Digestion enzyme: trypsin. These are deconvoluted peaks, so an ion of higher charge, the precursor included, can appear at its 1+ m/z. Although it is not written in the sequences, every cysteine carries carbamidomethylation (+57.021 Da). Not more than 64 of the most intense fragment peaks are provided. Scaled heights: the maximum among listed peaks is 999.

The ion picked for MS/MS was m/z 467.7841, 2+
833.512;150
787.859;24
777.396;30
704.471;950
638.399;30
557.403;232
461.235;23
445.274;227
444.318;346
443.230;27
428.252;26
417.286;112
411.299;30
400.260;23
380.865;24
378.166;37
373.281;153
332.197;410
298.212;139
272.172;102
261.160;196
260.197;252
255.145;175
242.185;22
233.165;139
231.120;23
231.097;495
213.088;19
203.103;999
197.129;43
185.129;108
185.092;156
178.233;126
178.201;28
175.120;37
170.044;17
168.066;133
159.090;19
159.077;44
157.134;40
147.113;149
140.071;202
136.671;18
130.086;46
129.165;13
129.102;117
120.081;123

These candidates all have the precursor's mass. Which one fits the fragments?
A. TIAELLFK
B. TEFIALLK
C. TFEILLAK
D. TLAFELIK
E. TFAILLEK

B, TEFIALLK. Count the b and y ions that match: 2 for A, 9 for B, 5 for C, 4 for D and 2 for E.

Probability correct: 99%
What each peak is: 120.08 = F immonium; 129.10 = y1-H2O; 130.09 = y1-NH3; 147.11 = y1; 157.13 = int. IA-CO; 185.13 = int. IA; 203.10 = a2; 213.09 = b2-H2O; 231.10 = b2; 233.17 = int. FI-CO; 242.19 = y2-H2O; 260.20 = y2; 261.16 = int. FI; 298.21 = int. IAL; 332.20 = int. FIA; 373.28 = y3; 378.17 = b3; 411.30 = int. IALL; 444.32 = y4; 557.40 = y5; 704.47 = y6; 833.51 = y7